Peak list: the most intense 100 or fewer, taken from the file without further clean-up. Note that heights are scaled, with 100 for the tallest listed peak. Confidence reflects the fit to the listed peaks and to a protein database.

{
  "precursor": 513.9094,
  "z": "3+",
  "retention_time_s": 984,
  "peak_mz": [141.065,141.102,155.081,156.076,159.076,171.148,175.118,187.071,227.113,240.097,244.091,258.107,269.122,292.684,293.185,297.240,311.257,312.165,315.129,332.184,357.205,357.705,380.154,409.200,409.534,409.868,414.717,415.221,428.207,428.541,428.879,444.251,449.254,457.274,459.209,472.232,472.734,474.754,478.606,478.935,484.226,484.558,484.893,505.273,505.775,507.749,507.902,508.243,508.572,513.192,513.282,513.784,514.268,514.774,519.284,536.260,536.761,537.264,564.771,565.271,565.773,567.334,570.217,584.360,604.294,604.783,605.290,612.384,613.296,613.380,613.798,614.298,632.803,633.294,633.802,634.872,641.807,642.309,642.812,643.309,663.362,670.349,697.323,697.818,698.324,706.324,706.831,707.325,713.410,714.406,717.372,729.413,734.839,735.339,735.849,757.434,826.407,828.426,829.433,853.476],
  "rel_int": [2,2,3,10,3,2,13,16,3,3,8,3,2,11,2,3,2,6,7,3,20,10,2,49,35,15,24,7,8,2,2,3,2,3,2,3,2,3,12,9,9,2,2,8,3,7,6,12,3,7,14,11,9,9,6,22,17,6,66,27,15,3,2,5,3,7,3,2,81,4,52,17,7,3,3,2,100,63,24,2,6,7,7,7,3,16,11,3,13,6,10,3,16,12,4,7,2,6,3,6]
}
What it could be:
1. AGEGPGGADDEGPVRR (prob. 99%)
Bonds covered: 12 of 15; Species: Homo sapiens; Neutral mass: 1538.706 Da
Fragment ions: 155.081 -> int GP; 159.076 -> int GE-CO; 175.118 -> y1; 187.071 -> int GE; 240.097 -> b3-H2O; 244.091 -> int GEG; 258.107 -> b3; 269.122 -> int GPGG; 292.684 -> y5++; 293.185 -> y5++ isotope; 315.129 -> b4; 357.205 -> y6++; 357.705 -> y6++ isotope; 414.717 -> y7++; 415.221 -> y7++ isotope; 428.207 -> y13+++; 428.541 -> y13+++ isotope; 428.879 -> y13+++ 2nd isotope; 472.232 -> y8++; 472.734 -> y8++ isotope; 507.749 -> y9++; 507.902 -> prec-H2O+++; 513.192 -> int PGGADD; 536.260 -> y10++; 536.761 -> y10++ isotope; 537.264 -> y10++ 2nd isotope; 564.771 -> y11++; 565.271 -> y11++ isotope; 565.773 -> y11++ 2nd isotope; 567.334 -> y5-NH3; 584.360 -> y5; 604.294 -> y12-H2O++; 604.783 -> y12-NH3++; 605.290 -> y12-NH3++ isotope; 613.296 -> y12++; 613.798 -> y12++ isotope; 614.298 -> y12++ 2nd isotope; 632.803 -> y13-H2O++; 633.294 -> y13-NH3++; 641.807 -> y13++; 642.309 -> y13++ isotope; 642.812 -> y13++ 2nd isotope; 643.309 -> y13++ 3rd isotope; 697.323 -> y14-H2O++; 706.324 -> y14++; 706.831 -> y14++ isotope; 734.839 -> y15++; 735.339 -> y15++ isotope; 828.426 -> y7; 829.433 -> y7 isotope

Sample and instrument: This sample is of Homo sapiens origin. Fragmentation: HCD.